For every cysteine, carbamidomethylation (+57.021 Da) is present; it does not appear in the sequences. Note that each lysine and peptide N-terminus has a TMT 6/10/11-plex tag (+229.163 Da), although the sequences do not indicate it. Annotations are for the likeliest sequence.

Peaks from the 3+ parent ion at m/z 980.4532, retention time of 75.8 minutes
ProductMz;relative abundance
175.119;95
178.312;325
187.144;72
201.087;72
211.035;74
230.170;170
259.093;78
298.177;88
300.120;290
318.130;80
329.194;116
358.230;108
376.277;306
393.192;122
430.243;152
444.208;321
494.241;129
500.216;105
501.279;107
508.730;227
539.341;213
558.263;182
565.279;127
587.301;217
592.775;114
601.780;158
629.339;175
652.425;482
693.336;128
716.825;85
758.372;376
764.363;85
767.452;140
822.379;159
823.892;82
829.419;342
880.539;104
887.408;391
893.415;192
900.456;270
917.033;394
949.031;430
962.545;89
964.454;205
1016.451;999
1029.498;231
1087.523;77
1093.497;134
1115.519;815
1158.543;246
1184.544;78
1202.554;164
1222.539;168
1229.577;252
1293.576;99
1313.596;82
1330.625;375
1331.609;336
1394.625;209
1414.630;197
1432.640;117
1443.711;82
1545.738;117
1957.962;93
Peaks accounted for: y1 (175.12) | internal-AE (201.09) | tag ion (230.17) | internal-EE (259.09) | internal-SET-H2O (300.12) | internal-SET (318.13) | y3-CH4SO (329.19) | b1 (358.23) | y3 (393.19) | y4-CH4SO (430.24) | y4 (494.24) | y5-CH4SO (501.28) | y5 (565.28) | b4 (587.30) | y6-CH4SO (629.34) | y6 (693.34) | b6 (758.37) | y7 (822.38) | y8-CH4SO (829.42) | b7 (887.41) | y8 (893.42) | y9-CH4SO (900.46) | y9 (964.45) | b8 (1016.45) | y10-CH4SO (1029.50) | a9 (1087.52) | y10 (1093.50) | b9 (1115.52) | y11-CH4SO (1158.54) | b10-H2O (1184.54) | b10 (1202.55) | y11 (1222.54) | y12-CH4SO (1229.58) | y12 (1293.58) | b11-H2O (1313.60) | y13-CH4SO (1330.63) | y13 (1394.63) | b12-H2O (1414.63) | b12 (1432.64) | y14-CH4SO (1443.71) | b13 (1545.74)
Sequence: QGGDGNEEVSETITAEEAAEQATAM[Oxidation]R - near certain
Modified residues: oxidation on M25
Monoisotopic mass: 2938.3301 Da
Mass error: +2.6 ppm
Matched intensity: 65%
Bonds covered: 20 of 25
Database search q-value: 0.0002

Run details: The biological source of the sample is Arabidopsis thaliana. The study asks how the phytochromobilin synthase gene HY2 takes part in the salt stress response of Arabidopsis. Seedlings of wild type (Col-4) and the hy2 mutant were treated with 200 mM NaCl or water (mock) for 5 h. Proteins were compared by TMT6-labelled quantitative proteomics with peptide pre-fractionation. Proteins were digested with trypsin. Spectra from Orbitrap Fusion Lumos, fragmentation method HCD.